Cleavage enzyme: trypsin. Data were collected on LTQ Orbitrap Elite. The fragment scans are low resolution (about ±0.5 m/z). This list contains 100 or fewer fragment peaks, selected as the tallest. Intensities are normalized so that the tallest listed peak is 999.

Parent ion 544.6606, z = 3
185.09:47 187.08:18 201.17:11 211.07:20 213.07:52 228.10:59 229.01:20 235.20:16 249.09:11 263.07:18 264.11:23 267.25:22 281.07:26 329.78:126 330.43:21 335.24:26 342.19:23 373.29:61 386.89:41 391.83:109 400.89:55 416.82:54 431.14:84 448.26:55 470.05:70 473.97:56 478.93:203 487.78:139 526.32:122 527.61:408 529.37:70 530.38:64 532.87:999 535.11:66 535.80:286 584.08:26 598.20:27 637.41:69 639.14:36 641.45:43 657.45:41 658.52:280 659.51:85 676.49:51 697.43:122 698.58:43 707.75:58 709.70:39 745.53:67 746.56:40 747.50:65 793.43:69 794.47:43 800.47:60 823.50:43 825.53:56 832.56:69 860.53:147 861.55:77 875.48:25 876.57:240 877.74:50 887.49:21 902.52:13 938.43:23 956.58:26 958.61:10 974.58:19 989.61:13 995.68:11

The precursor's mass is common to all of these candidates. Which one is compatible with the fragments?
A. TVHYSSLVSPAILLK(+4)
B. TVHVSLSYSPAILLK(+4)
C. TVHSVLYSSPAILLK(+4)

Option C, TVHSVLYSSPAILLK(+4). Match counts for b and y ions: 12 for A, 15 for B and 19 for C.

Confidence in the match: confident, 99%
Peak assignments:
b2	201.17
y2	264.11
y6++	329.78
y7++	373.29
b7-H2O++	391.83
b7++	400.89
y8++	416.82
b9-H2O++	478.93
b9++	487.78
b10-H2O++	527.61
b6	637.41
y6	658.52
y6 iso1	659.51
y7	745.53
y7 iso1	746.56
b7	800.47
y8	832.56
b8	887.49
b9	974.58
y9	995.68